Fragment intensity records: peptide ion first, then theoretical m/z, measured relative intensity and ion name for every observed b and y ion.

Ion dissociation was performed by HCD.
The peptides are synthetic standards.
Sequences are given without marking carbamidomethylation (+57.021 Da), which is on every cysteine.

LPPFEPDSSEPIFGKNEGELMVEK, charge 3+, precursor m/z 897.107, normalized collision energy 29
147.113 237 "y1"; 211.144 622 "b2"; 276.155 338 "y2"; 308.197 103 "b3"
375.224 175 "y3"; 506.264 161 "y4"; 584.308 351 "b5"; 617.311 61 "y11++"
619.348 129 "y5"; 690.845 195 "y12++"; 795.913 344 "y14++"; 805.412 169 "y7"
821.412 77 "b15++"; 878.433 93 "b16++"; 934.455 126 "y8"; 947.467 174 "y17++"
1048.498 277 "y9"; 1053.507 999 "y19++"; 1118.028 136 "y20++"; 1176.593 104 "y10"
1191.562 94 "y21++"; 1196.547 117 "b11"; 1233.614 338 "y11"; 1240.089 945 "y22++"
1380.683 220 "y12"; 1590.820 203 "y14"

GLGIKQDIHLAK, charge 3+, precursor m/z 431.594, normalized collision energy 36
147.113 999 "y1"; 171.113 705 "b2"; 218.150 878 "y2"; 228.134 415 "b3"
234.650 668 "y4++"; 291.192 222 "y5++"; 331.234 743 "y3"; 468.293 795 "y4"
476.782 387 "y8++"; 561.835 79 "y10++"; 581.377 415 "y5"; 696.404 482 "y6"
712.399 313 "b7"; 824.462 563 "y7"; 825.483 384 "b8"; 952.557 306 "y8"

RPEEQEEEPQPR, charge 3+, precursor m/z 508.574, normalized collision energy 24
249.145 503 "y4++"; 254.161 119 "b2"; 272.172 214 "y2"; 385.177 124 "b6++"
449.699 160 "b7++"; 497.283 999 "y4"; 512.246 125 "b4"; 514.220 171 "b8++"
626.326 290 "y5"; 640.305 248 "b5"; 755.368 225 "y6"; 769.348 263 "b6"
898.390 252 "b7"; 1027.433 185 "b8"

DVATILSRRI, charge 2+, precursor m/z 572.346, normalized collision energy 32
132.102 14 "y1"; 215.103 329 "b2"; 286.140 155 "b3"; 288.203 39 "y2"
387.187 113 "b4"; 429.780 56 "y7++"; 465.298 164 "y8++"; 500.271 26 "b5"
506.799 199 "b9++"; 514.832 999 "y9++"; 531.336 45 "y4"; 644.420 64 "y5"
757.504 38 "y6"; 856.489 68 "b8"; 858.552 59 "y7"; 929.589 55 "y8"

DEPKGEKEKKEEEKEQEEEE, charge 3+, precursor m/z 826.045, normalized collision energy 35
148.060 999 "y1"; 245.077 651 "b2"; 277.103 257 "y2"; 342.130 166 "b3"
527.246 123 "b5"; 585.312 323 "b10++"; 649.833 212 "b11++"; 656.289 157 "b6"
714.354 154 "b12++"; 718.307 129 "y11++"; 778.876 374 "b13++"; 782.355 258 "y12++"
842.923 262 "b14++"; 907.444 317 "b15++"; 910.923 247 "y14++"; 913.426 131 "b8"
971.474 267 "b16++"; 1003.955 662 "y16++"; 1035.995 463 "b17++"; 1049.427 219 "y8"
1068.003 331 "y17++"; 1100.516 457 "b18++"; 1116.529 781 "y18++"; 1165.037 180 "b19++"
1178.469 215 "y9"

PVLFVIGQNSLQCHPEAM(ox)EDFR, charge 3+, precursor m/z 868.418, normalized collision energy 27
175.119 66 "y1"; 197.128 991 "b2"; 310.213 926 "b3"; 322.187 747 "y2"
437.214 52 "y3"; 457.281 766 "b4"; 505.716 31 "y8++"; 556.349 658 "b5"
566.257 22 "y4"; 574.245 31 "y9++"; 654.261 24 "y10++"; 669.433 235 "b6"
713.292 23 "y5"; 718.290 37 "y11++"; 726.455 39 "b7"; 774.832 31 "y12++"
784.329 51 "y6"; 818.348 93 "y13++"; 854.513 28 "b8"; 875.370 168 "y14++"
910.462 13 "b16++"; 913.372 14 "y7"; 939.399 109 "y15++"; 967.910 999 "y16++"
1010.425 311 "y8"; 1024.452 832 "y17++"; 1055.588 10 "b10"; 1073.986 344 "y18++"
1141.533 19 "b20++"; 1147.520 376 "y19++"; 1204.062 241 "y20++"; 1253.596 20 "y21++"
1307.514 57 "y10"; 1435.573 28 "y11"; 1548.657 10 "y12"

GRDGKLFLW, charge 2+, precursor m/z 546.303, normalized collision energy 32
205.097 836 "y1"; 214.130 70 "b2"; 257.640 11 "b5++"; 314.182 223 "b6++"
318.181 624 "y2"; 329.157 86 "b3"; 386.178 40 "b4"; 387.716 513 "b7++"
444.259 638 "b8++"; 465.250 20 "y3"; 514.273 572 "b5"; 517.793 35 "y8++"
627.357 940 "b6"; 763.450 14 "y6"; 774.426 999 "b7"; 878.477 21 "y7"
887.510 466 "b8"

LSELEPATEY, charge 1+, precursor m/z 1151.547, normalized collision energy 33
182.081 23 "y1"; 201.123 52 "b2"; 311.124 42 "y2"; 330.166 297 "b3"
412.171 163 "y3"; 443.250 91 "b4"; 483.209 44 "y4"; 572.293 67 "b5"
580.261 999 "y5"; 669.345 13 "b6"; 709.304 26 "y6"; 740.383 24 "b7"
841.430 20 "b8"; 970.473 7 "b9"

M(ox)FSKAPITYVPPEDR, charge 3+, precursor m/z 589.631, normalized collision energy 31
175.119 130 "y1"; 258.624 32 "y4++"; 290.146 50 "y2"; 295.111 36 "b2"
307.151 352 "y5++"; 339.668 53 "b6++"; 382.143 13 "b3"; 419.188 15 "y3"
446.733 60 "b8++"; 488.740 18 "y8++"; 516.241 168 "y4"; 528.265 50 "b9++"
581.275 96 "b5"; 613.294 999 "y5"; 712.362 102 "y6"; 736.891 10 "y13++"
791.412 50 "b7"; 875.426 87 "y7"; 892.460 86 "b8"; 976.473 45 "y8"
1055.523 97 "b9"; 1154.591 17 "b10"

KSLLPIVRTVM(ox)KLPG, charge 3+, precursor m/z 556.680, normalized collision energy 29
173.092 999 "y2"; 216.134 29 "b2"; 270.181 4 "b5++"; 286.176 81 "y3"
329.218 31 "b3"; 442.302 106 "b4"; 459.266 4 "y8++"; 504.832 5 "b9++"
554.366 15 "b10++"; 613.868 153 "y11++"; 627.884 73 "b11++"; 652.439 40 "b6"
670.410 62 "y12++"; 691.931 200 "b12++"; 726.952 50 "y13++"; 748.473 420 "b13++"
770.468 140 "y14++"; 1226.729 12 "y11"; 1254.760 16 "b11"

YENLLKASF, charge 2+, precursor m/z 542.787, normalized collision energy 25
166.086 999 "y1"; 253.118 112 "y2"; 293.113 368 "b2"; 407.156 113 "b3"
452.250 190 "y4"; 460.248 107 "b8++"; 520.240 43 "b4"; 565.334 189 "y5"
678.419 53 "y6"; 792.461 447 "y7"; 832.456 45 "b7"; 919.488 208 "b8"

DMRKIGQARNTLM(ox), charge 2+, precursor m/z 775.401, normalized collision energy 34
166.053 72 "y1"; 247.075 36 "b2"; 279.137 20 "y2"; 403.176 114 "b3"
528.790 78 "b9++"; 531.271 37 "b4"; 574.316 15 "y10++"; 585.812 31 "b10++"
636.336 79 "b11++"; 644.355 112 "b5"; 650.329 16 "y5"; 652.367 28 "y11++"
692.878 178 "b12++"; 717.887 999 "y12++"; 829.435 23 "b7"; 900.472 15 "b8"
906.446 72 "y8"; 1019.530 45 "y9"; 1147.625 39 "y10"

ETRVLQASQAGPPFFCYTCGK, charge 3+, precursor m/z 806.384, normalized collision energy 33
147.113 153 "y1"; 204.134 132 "y2"; 364.165 217 "y3"; 399.727 133 "b7++"
443.243 97 "b8++"; 465.213 146 "y4"; 507.272 70 "b9++"; 542.791 103 "b10++"
590.252 181 "y9++"; 599.351 134 "b5"; 628.276 177 "y5"; 638.778 999 "y10++"
727.410 302 "b6"; 788.307 219 "y6"; 798.447 221 "b7"; 885.479 253 "b8"
935.375 255 "y7"; 1013.537 205 "b9"; 1082.443 126 "y8"; 1084.575 142 "b10"
1141.596 587 "b11"; 1179.496 603 "y9"; 1276.549 366 "y10"; 1333.570 201 "y11"
1404.608 67 "y12"